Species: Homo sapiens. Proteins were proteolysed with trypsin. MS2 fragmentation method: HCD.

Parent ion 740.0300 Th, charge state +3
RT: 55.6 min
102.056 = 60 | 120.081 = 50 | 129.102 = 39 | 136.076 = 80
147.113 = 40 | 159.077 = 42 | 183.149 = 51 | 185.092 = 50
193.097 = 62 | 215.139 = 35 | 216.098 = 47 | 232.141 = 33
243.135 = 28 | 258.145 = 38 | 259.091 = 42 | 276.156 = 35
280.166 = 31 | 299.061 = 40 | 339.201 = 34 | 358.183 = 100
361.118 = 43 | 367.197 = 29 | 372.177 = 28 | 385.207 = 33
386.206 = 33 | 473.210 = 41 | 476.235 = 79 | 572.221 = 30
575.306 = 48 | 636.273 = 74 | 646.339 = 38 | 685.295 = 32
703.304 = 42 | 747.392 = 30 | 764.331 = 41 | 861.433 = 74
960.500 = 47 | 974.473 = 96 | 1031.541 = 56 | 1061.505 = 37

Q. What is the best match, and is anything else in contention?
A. SAAC(cam)EALLEEIAVNTAVAEEK (90%)

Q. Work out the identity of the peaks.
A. y4 = 476.235; y8 = 861.433; Imm-E = 102.056; y10 = 1031.541; y5 = 575.306; y9 = 960.500; AC(cam)E internal = 361.118; b2 = 159.077; b7 = 703.304; y1 = 147.113; y1-H2O = 129.102; y6 = 646.339; y2-H2O = 258.145; y2 = 276.156; AVNT internal = 386.206; b7-H2O = 685.295; y7 = 747.392; b6-H2O = 572.221; LEE internal = 372.177

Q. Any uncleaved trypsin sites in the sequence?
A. No site was missed.